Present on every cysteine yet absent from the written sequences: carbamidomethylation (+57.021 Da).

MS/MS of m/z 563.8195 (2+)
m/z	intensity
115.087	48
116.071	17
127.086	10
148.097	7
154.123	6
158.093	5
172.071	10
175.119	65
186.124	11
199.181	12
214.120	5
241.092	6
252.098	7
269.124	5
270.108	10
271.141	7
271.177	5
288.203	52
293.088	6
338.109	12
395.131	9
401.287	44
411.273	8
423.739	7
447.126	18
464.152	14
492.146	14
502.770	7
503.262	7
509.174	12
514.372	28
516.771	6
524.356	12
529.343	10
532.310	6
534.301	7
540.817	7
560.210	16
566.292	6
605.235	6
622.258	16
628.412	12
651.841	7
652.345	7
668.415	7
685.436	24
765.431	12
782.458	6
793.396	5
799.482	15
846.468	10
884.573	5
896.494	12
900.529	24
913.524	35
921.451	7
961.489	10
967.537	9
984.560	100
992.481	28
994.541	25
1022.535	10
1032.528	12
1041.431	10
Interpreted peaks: y1 +R = 175.119, y2 +L = 288.203, y3 +L = 401.287, y4 +L = 514.372, y5 +N = 628.412, y6 +G = 685.436, y7 +N = 799.482, y8 +N = 913.524, y9 +A = 984.560, b2 +[Dimethyl]-NA = 214.120, y1-NH3 = 158.093, y2-NH3 = 271.177, y6-NH3 = 668.415, y7-NH3 = 782.458, y8-NH3 = 896.494, y9-NH3 = 967.537, a1 = 115.087, a2 = 186.124, internal NG = 172.071
Likeliest peptide: [Dimethyl]-NANNGNLLLR - 90%
Modified residues: dimethylation on the N-terminus
Calculated mass: 1125.6255 Da
Share of listed intensity explained: 51%
Bonds covered: 9 of 9
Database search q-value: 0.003
Protein's organism: Mus musculus

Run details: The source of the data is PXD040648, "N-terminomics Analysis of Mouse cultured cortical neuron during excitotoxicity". The sample under study is from Mus musculus. The study asks which neuronal proteins are proteolytically processed during glutamate-induced excitotoxicity, using N-terminomics (TAILS) on cultured mouse cortical neurons. Untreated neurons and neurons treated with 100 µM glutamate, with or without 20 µM calpeptin, for 30 or 240 min were differentially dimethyl-labelled and combined 1:1, in three biological replicates. These runs appear to be fractions of a calpeptin plus glutamate, 240 min, replicate 3 mix. Sample conditions: strain: C57BL/6; material: primary cortical neurons (embryonic, 7 days in vitro); medium: neurobasal medium with B27; extract: N-terminal peptide enrichment (TAILS); fraction: fraction 1. The sample was digested using trypsin. Data were collected with HCD fragmentation on LTQ Orbitrap.